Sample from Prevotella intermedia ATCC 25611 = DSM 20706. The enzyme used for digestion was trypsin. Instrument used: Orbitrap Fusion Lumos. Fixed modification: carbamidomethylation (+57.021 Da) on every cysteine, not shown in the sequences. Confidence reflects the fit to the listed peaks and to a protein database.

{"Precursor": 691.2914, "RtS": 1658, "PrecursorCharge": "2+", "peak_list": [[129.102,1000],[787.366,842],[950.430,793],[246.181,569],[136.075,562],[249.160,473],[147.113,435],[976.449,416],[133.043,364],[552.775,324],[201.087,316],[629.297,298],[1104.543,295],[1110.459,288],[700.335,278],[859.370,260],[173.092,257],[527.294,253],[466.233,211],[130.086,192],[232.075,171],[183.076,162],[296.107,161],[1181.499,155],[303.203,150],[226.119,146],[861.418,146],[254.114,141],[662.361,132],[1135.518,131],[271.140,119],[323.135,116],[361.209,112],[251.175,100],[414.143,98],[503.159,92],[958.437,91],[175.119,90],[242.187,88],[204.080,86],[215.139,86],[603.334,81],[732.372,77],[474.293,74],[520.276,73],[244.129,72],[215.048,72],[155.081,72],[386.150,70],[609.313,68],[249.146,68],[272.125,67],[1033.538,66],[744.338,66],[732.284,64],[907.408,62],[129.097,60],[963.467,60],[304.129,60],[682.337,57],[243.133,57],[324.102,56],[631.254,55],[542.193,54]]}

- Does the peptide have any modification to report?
  Reportable modification: yes; dioxidation on M9.

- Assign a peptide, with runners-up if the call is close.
  - EAACYSAYM[Dioxidation]GVK	90%

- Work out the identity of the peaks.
  m/z 129.10: y1-H2O
m/z 130.09: y1-NH3
m/z 133.04: immonium C(cam)
m/z 136.08: immonium Y
m/z 147.11: y1
m/z 173.09: a2
m/z 183.08: b2-H2O
m/z 201.09: b2
m/z 204.08: internal-AC-CO
m/z 232.08: internal-AC
m/z 244.13: a3
m/z 246.18: y2
m/z 254.11: b3-H2O
m/z 272.13: b3
m/z 296.11: internal-CY-CO
m/z 303.20: y3
m/z 324.10: internal-CY
m/z 414.14: b4-H2O
m/z 466.23: y4
m/z 629.30: y5
m/z 700.34: y6
m/z 787.37: y7
m/z 950.43: y8
m/z 1110.46: y9
m/z 1181.50: y10

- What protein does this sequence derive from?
  Alpha-2-macroglobulin (CLI71_08720, A0A2A6EEH8), residues 188 to 199 (other genes whose proteins hold it: 12).